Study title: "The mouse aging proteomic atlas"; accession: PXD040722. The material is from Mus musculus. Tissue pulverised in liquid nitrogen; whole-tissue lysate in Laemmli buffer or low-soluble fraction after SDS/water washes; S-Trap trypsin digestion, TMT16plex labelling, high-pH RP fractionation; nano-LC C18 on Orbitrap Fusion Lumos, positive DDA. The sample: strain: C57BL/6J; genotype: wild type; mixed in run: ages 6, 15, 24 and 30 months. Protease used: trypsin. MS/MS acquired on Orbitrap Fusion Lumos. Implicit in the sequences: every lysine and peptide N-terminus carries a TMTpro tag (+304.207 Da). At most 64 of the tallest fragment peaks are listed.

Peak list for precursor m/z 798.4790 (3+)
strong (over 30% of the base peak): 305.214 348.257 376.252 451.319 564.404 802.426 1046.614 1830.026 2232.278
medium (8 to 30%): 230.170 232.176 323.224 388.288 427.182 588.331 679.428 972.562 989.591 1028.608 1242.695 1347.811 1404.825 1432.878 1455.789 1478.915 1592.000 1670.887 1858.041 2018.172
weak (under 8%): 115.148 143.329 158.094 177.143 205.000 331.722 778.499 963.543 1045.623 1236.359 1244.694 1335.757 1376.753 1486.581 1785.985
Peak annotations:
451.319	y1+
564.404	y2+
679.428	y3+
778.499	y4+
989.591	y6+
1046.614	y7+
1478.915	y8+
1592.000	y9+
2018.172	y13+
376.252	b1+
588.331	b3+
802.426	b5+
1347.811	b7+
1404.825	b8+
1830.026	b12+
972.562	y6-NH3+
1028.608	y7-H2O+
963.543	b13-NH3++
348.257	a1+
427.182	internal PDVD
305.214	intact tag
Suggested sequence: APDVDIKGPNVDIK
Confidence: very high, 99%
Modifications: only the fixed ones
Elemental formula: C89[13C]21H184N20[15N]6O31
Mass error: +0.2 ppm
Share of listed intensity explained: 71%
Cleavages seen: 10 of 13
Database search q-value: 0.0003
Neutral mass: 2392.415 Da
Order not fixed by the main ion series: P2-D3, V4-D5, P9-N10